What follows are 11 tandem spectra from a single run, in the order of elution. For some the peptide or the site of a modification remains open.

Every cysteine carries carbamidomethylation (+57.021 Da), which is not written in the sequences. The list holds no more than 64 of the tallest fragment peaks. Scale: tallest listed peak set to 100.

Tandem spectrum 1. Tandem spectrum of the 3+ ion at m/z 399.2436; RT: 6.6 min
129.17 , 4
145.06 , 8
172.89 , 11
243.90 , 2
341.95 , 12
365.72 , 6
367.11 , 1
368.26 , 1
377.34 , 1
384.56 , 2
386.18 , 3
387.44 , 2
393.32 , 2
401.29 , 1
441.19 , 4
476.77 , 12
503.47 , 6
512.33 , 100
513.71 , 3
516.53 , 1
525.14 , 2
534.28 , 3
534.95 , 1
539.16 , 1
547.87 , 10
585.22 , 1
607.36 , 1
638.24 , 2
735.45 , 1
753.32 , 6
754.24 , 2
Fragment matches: 386.18 (y4) | 585.22 (y6) | 753.32 (y8) | 441.19 (y9 2+) | 476.77 (y10 2+) | 512.33 (y11 2+) | 547.87 (y12 2+) | 365.72 (y12 3+) | 172.89 (b2) | 525.14 (b12 2+) | 145.06 (y3 2+ or a2) | 341.95 (b8 2+ or y11 3+) | 393.32 (precursor-H2O 3+) | 754.24 (y8 isotope)
Best match: TAAAKPAAKPAAK
Confidence: 90%
Bonds covered: 8 of 12

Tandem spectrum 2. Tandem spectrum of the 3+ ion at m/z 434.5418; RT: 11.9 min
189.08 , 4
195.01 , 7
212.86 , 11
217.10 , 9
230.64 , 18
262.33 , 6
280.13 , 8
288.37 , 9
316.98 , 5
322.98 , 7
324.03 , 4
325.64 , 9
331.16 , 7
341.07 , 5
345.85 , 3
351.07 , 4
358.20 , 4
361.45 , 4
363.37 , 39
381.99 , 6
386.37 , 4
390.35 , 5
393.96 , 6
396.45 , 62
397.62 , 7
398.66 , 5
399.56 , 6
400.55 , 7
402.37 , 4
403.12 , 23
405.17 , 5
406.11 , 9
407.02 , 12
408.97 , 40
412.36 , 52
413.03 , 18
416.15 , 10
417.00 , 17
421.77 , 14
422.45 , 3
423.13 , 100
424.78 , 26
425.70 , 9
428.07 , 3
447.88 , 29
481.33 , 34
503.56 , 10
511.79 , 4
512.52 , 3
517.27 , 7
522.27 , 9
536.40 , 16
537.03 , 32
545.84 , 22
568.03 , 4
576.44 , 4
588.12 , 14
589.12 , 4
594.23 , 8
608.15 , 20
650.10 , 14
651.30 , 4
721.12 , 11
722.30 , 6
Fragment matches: 331.16 (y2) | 288.37 (y4 2+) | 345.85 (y5 2+) | 396.45 (y6 2+) | 481.33 (y8 2+) | 545.84 (y9 2+) | 341.07 (b3) | 421.77 (b8 2+) | 594.23 (y10 2+ or b6-H2O)
Best match: NPEGLTDDERR
Confidence: 98%
Bonds covered: 7 of 10

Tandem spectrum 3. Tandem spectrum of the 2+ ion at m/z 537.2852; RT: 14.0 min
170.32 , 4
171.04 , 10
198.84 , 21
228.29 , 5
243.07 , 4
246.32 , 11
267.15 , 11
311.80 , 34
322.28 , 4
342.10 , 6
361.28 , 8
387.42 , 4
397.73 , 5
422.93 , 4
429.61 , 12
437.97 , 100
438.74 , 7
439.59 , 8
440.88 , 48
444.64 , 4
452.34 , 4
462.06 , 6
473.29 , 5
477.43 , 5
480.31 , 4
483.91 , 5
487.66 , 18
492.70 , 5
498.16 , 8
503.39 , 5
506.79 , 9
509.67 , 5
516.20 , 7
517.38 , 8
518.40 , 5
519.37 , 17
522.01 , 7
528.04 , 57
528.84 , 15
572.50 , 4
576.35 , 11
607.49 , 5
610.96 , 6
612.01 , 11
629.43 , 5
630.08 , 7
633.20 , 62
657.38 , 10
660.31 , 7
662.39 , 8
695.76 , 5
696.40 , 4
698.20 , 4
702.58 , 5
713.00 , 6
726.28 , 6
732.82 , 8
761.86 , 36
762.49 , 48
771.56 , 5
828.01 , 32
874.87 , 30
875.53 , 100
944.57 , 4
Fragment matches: no assignments
Best match: none found

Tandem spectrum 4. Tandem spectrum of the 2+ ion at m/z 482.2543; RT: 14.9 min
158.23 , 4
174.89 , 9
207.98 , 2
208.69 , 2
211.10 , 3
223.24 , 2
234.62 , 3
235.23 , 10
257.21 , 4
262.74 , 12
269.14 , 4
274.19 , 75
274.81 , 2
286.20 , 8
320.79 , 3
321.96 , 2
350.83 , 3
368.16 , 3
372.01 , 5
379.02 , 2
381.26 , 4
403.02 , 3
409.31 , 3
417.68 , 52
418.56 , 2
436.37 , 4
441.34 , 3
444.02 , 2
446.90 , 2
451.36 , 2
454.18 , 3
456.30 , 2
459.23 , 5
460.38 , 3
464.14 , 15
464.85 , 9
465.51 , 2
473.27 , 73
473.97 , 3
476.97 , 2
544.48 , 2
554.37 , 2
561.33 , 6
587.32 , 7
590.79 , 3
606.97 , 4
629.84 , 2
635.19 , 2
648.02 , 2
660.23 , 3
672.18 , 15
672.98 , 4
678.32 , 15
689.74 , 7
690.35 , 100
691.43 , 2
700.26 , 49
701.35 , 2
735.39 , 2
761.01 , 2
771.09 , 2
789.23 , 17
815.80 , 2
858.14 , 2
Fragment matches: 174.89 (y1) | 274.19 (y2) | 678.32 (y6) | 417.68 (y7 2+) | 286.20 (b2) | 561.33 (b5) | 690.35 (b6) | 789.23 (b7) | 257.21 (y2-NH3) | 269.14 (b2-NH3) | 672.18 (b6-H2O) | 473.27 (precursor-H2O 2+) | 672.98 (b6-H2O isotope) | 691.43 (b6 isotope)
Best match: ERAGFEVR
Confidence: 90%
Bonds covered: 5 of 7

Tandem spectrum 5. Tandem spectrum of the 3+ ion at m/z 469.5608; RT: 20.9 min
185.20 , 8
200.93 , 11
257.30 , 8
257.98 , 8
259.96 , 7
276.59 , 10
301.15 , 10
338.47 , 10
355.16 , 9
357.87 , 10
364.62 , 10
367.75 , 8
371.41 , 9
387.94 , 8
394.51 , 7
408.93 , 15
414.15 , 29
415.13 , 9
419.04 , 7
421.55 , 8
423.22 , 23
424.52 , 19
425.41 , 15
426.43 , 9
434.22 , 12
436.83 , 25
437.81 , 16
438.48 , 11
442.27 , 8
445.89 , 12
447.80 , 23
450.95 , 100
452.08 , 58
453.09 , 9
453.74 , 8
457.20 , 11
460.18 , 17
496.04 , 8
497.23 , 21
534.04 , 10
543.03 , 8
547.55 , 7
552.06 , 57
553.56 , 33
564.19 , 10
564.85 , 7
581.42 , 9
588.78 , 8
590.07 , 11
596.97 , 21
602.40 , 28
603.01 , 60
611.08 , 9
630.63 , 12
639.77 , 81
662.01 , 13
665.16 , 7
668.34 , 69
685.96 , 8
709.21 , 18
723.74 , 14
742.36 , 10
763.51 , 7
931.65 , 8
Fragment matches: 552.06 (y4) | 276.59 (y4 2+) | 665.16 (y5) | 497.23 (y8 2+) | 553.56 (y9 2+) | 611.08 (y10 2+) | 639.77 (y11 2+) | 668.34 (y12 2+) | 301.15 (b4) | 414.15 (b5) | 742.36 (b8) | 534.04 (y4-H2O or b11-H2O 2+) | 543.03 (b6 or b11 2+) | 415.13 (b5 isotope)
Best match: AGGDIEKAIDDM[+15.9949]R
Confidence: 99%
Bonds covered: 7 of 12

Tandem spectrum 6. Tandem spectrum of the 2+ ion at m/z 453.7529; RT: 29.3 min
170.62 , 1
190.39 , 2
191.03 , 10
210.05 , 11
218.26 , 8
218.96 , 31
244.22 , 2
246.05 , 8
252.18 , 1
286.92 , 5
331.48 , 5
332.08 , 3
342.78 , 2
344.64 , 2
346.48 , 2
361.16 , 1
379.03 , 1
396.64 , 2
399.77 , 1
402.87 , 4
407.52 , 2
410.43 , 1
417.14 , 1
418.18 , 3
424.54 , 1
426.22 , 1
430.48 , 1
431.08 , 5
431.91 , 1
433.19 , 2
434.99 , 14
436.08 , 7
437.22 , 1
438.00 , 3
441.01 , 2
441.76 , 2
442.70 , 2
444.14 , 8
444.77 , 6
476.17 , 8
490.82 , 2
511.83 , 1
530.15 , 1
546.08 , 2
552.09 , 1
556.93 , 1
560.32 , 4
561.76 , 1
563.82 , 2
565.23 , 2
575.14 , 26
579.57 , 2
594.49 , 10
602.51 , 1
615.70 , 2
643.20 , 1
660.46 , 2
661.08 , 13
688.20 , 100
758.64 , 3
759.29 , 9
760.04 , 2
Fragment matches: 246.05 (y2) | 476.17 (y4) | 575.14 (y5) | 688.20 (y6) | 344.64 (y6 2+) | 759.29 (y7) | 218.96 (b2) | 332.08 (b3) | 431.08 (b4) | 546.08 (b5) | 661.08 (b6) | 191.03 (a2) | 444.77 (precursor-H2O 2+) | 431.91 (b4 isotope)
Best match: FALVDDVK
Confidence: 99%
Bonds covered: 6 of 7

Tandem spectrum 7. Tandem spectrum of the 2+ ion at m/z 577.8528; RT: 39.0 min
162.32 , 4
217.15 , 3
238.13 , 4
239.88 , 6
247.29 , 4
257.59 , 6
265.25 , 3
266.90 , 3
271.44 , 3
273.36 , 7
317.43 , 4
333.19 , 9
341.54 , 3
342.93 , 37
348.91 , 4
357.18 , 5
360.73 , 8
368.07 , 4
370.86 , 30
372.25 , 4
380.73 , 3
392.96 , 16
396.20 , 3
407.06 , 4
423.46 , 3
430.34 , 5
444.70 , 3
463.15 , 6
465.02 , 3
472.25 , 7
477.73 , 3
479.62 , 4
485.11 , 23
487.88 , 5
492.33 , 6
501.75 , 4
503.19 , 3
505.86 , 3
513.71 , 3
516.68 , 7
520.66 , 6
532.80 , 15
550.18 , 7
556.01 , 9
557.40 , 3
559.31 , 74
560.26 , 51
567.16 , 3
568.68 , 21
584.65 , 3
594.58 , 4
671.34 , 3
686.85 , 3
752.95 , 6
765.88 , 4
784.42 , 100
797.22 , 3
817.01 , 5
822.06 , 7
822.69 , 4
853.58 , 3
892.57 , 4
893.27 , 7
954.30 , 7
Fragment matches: no assignments
Best match: unidentified

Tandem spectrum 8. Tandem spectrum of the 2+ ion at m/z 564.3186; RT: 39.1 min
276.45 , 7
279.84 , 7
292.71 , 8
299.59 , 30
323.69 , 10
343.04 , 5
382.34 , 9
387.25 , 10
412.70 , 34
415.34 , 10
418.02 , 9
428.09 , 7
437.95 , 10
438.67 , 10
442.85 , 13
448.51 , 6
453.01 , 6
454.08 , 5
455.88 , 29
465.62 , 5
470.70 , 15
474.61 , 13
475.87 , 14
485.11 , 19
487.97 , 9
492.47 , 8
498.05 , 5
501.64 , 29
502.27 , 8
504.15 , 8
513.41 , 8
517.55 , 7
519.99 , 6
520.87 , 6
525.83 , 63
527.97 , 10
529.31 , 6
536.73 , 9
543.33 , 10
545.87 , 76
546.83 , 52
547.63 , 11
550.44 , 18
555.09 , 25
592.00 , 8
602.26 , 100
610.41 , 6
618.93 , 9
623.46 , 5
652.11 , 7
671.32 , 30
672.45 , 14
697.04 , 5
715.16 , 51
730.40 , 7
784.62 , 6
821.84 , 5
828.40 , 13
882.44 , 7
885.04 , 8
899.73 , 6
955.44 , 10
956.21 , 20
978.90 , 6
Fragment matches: 602.26 (y5) | 715.16 (y6) | 828.40 (y7) | 555.09 (precursor-H2O 2+)
Best match: DALILPCLGR
Confidence: 50%

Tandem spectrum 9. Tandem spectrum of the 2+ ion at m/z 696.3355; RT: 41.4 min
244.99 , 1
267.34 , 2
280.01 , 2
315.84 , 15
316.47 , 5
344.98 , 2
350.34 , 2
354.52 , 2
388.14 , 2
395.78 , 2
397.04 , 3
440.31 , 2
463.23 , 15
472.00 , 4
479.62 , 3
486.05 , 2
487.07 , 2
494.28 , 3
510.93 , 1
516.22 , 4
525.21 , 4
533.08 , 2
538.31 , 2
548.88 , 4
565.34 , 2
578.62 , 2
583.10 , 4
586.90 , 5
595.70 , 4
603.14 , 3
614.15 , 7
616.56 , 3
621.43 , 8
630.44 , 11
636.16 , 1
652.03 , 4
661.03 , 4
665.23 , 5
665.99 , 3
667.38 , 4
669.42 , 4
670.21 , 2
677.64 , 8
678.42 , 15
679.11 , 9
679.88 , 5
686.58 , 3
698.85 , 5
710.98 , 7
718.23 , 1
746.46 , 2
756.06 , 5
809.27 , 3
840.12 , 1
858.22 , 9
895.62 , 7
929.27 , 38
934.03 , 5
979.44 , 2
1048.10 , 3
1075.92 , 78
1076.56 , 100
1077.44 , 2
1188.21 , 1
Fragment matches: 315.84 (y3) | 463.23 (y4) | 809.27 (y7) | 583.10 (b6) | 710.98 (b7) | 858.22 (b8) | 929.27 (b9) | 1076.56 (b10) | 516.22 (y5-H2O) | 397.04 (a4) | 1077.44 (b10 isotope)
Best match: ASHEASQFAFPSL
Confidence: 90%
Bonds covered: 5 of 12

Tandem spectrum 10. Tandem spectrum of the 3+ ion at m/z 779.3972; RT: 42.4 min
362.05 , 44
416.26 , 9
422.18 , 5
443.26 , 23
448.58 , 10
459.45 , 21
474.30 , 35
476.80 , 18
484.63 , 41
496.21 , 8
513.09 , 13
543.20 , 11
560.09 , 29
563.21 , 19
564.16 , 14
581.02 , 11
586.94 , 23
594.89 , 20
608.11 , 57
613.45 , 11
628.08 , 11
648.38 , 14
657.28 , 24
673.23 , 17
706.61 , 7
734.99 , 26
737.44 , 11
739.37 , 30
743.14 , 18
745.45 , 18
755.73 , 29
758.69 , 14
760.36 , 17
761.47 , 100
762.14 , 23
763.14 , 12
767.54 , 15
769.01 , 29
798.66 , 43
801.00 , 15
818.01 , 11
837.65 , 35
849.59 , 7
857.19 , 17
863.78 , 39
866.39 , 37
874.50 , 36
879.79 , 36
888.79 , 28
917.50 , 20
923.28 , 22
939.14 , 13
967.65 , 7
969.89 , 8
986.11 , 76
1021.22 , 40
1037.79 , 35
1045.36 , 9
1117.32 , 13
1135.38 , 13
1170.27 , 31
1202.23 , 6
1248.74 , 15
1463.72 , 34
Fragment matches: 586.94 (y7) | 1021.22 (y11) | 888.79 (y19 2+) | 560.09 (b5) | 657.28 (b6) | 1202.23 (b12) | 939.14 (b19 2+) | 967.65 (b20 2+) | 857.19 (y10-NH3) | 837.65 (b16-H2O 2+) | 866.39 (b17-H2O 2+) | 1117.32 (y12-NH3 or a11)
Best match: M[+15.9949]LSIVPLM[+15.9949]NGGGLFETGAGGSAPK
Confidence: 90%
Bonds covered: 7 of 23

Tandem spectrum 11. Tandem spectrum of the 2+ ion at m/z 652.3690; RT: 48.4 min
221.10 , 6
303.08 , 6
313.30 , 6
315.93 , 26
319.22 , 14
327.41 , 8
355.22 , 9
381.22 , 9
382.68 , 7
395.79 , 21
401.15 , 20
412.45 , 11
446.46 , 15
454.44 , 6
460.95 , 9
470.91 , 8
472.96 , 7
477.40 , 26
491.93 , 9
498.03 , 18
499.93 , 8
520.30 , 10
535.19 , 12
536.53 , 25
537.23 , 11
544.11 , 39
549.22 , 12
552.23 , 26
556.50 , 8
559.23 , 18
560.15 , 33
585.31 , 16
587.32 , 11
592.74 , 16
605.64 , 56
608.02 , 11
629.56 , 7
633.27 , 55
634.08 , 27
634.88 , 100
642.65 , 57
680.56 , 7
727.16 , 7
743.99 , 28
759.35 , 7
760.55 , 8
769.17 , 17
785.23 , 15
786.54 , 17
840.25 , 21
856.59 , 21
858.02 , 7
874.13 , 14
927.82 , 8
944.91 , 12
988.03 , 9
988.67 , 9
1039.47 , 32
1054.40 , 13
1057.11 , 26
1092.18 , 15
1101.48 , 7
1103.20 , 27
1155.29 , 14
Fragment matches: 559.23 (y5) | 401.15 (y8 2+) | 560.15 (b6) | 1101.48 (a12)
Best match: MGRTGGKGLSLAR
Confidence: 45%
Other candidates: SLDLDSIIAEVK as its M+1 isotope (confidence 30%)
The evidence is split between these peptides.

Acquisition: Cleaved with trypsin. These are CID spectra acquired on LTQ Orbitrap. Fragment tolerance: 0.5 m/z.